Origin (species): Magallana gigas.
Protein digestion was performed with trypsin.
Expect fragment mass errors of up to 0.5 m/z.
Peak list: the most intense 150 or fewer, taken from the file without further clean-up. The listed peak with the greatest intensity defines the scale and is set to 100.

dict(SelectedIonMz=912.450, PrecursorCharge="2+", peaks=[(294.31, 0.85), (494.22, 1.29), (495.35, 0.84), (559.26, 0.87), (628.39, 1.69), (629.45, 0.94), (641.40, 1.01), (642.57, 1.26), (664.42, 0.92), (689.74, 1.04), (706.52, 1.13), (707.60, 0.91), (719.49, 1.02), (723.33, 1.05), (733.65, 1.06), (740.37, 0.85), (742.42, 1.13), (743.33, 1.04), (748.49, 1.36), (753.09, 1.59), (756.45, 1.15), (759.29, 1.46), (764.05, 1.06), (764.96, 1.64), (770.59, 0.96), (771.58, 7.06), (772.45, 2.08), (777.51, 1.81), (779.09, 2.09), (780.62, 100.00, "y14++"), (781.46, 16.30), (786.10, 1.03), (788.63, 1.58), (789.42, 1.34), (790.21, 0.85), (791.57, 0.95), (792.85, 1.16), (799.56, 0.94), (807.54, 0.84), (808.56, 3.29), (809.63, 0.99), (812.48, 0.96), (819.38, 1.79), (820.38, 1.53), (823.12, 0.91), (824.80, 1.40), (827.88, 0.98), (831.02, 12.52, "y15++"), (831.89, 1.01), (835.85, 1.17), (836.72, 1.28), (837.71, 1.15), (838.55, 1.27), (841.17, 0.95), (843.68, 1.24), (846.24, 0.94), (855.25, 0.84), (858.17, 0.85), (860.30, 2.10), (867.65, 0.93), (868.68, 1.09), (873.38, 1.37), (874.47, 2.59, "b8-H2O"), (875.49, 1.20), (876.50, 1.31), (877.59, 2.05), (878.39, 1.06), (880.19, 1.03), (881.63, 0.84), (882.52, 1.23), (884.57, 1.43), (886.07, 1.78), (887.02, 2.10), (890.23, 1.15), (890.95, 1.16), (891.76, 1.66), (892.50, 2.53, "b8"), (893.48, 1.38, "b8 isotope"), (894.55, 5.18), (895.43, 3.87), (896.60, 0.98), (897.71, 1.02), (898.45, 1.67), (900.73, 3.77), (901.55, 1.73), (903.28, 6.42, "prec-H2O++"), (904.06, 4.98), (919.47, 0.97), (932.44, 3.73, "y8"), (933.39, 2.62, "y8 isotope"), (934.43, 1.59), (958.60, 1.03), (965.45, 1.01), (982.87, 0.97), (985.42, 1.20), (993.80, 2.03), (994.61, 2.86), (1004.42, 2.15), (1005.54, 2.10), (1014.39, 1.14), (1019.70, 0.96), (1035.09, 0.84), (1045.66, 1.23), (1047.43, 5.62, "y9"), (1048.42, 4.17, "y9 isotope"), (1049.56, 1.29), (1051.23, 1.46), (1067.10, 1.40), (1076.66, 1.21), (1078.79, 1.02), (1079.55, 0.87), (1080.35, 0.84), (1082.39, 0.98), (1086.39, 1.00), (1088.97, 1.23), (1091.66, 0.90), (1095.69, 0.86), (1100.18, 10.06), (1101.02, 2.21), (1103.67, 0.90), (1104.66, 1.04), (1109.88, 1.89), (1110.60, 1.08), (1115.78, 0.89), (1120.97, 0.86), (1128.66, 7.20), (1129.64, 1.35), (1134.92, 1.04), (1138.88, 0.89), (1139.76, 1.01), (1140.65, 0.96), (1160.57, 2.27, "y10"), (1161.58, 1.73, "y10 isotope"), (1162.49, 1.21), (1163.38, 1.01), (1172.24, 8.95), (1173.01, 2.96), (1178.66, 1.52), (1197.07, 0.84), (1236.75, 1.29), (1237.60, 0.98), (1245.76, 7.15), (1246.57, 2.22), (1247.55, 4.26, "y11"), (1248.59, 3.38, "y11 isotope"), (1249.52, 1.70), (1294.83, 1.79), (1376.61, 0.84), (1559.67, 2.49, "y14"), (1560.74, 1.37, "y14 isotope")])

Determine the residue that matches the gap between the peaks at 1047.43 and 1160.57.
The gap is 113.14, which matches leucine or isoleucine (L/I), residue mass 113.08.

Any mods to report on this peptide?
No modification to report.

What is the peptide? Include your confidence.
- YTPSQSLDGSFFSLFK (confidence 0.99)

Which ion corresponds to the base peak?
m/z 780.62, ion y14++, the last 14 residues (PSQSLDGSFFSLFK), charge 2+.

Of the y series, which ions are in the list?
y8, y9, y10, y11, y14 and y15.

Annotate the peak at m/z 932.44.
Ion: y8. m/z: 932.44. Corresponds to the last 8 residues (GSFFSLFK), charge 1+.